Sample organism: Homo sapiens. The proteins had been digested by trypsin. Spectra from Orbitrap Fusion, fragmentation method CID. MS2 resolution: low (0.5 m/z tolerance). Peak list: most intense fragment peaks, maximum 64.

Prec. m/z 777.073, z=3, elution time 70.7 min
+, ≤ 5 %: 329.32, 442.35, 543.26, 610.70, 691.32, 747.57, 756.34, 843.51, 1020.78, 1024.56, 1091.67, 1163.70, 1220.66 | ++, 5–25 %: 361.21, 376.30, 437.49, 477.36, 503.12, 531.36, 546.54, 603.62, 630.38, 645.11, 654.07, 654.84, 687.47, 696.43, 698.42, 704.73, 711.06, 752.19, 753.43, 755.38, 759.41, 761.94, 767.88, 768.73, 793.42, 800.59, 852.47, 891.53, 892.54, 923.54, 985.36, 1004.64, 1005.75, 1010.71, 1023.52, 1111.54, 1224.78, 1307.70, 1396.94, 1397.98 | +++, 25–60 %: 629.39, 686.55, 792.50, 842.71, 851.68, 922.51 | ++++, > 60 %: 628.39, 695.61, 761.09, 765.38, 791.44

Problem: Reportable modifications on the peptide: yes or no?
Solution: Yes - a TMT 6/10/11-plex tag on the N-terminus.

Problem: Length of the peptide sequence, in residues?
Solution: 20 residues.

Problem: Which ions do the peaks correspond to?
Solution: 361.21 -> y3; 531.36 -> y5; 628.39 -> y6; 791.44 -> y7; 922.51 -> y8; 1023.52 -> y9; 691.32 -> b4; 891.53 -> b6; 1004.64 -> b7; 1091.67 -> b8; 546.54 -> b8^2; 603.62 -> b10^2; 654.07 -> b11^2; 704.73 -> b12^2; 851.68 -> b14^2; 1020.78 -> b18^2; 645.11 -> b11-H2O^2; 695.61 -> b12-H2O^2; 761.09 -> b13-H2O^2; 842.71 -> b14-H2O^2; 985.36 -> b17^2 or y19-H2O^2; 629.39 -> y6 13C; 892.54 -> b6 13C; 923.54 -> y8 13C; 1005.75 -> b7 13C; 1024.56 -> y9 13C

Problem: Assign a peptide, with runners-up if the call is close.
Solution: (+229.16)-LYANTVLSGGTTMYPGIADR [almost certain, 99%]

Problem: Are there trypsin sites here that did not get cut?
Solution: The peptide contains none.

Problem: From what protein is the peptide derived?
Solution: Actin, cytoplasmic 2 (ACTG1, P63261), residues 293 to 312 (other genes whose proteins hold it: 1).

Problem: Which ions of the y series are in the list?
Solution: y3, y5, y6, y7, y8 and y9.

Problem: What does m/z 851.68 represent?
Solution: At m/z 851.68: b14^2, corresponding to the first 14 residues (LYANTVLSGGTTMY), charge 2+.